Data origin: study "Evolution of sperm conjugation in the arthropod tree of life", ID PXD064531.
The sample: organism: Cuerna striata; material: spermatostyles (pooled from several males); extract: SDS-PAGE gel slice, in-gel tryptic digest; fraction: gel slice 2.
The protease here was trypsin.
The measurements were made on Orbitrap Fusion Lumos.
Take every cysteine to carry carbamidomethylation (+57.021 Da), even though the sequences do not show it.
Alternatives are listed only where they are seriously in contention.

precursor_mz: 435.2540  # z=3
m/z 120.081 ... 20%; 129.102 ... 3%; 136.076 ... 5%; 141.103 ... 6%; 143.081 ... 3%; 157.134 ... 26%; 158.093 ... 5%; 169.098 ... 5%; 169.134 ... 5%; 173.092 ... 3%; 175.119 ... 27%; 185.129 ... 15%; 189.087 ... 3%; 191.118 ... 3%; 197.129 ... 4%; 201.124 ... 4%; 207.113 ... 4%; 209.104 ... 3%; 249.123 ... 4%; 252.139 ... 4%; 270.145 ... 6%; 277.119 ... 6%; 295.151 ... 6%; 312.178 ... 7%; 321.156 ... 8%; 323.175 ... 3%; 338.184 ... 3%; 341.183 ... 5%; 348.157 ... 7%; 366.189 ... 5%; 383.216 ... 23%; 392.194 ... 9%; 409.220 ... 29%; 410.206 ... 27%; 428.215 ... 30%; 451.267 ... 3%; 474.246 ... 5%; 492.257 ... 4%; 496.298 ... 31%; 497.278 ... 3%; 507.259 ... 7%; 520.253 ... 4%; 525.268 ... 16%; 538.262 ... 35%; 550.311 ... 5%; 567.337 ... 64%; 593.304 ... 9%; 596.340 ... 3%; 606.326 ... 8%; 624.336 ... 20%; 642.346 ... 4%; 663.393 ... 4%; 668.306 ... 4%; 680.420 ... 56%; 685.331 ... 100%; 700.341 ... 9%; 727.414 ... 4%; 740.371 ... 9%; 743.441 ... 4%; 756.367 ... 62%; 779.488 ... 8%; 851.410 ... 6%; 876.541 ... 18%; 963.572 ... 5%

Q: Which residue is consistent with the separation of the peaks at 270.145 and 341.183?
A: A gap of 71.038 fits alanine (A), residue mass 71.037.

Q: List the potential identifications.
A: PATASPVLALAHR [99%]

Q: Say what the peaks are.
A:
175.12: y1
312.18: y2
383.22: y3
496.30: y4
567.34: y5
680.42: y6
779.49: y7
876.54: y8
963.57: y9
169.10: b2
270.15: b3
341.18: b4
428.22: b5
525.27: b6
624.34: b7
158.09: y1-NH3
295.15: y2-NH3
366.19: y3-NH3
550.31: y5-NH3
663.39: y6-NH3
323.18: b4-H2O
410.21: b5-H2O
507.26: b6-H2O
606.33: b7-H2O
141.10: a2
596.34: a7
157.13: internal LA-CO
169.13: internal PV-CO
173.09: internal AT
185.13: internal LA
197.13: internal PV
209.10: internal AH

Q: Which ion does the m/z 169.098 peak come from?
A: The peak at m/z 169.098 belongs to b2, i.e. the first 2 residues (PA), charge 1+.

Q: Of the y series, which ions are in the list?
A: y1, y2, y3, y4, y5, y6, y7, y8 and y9.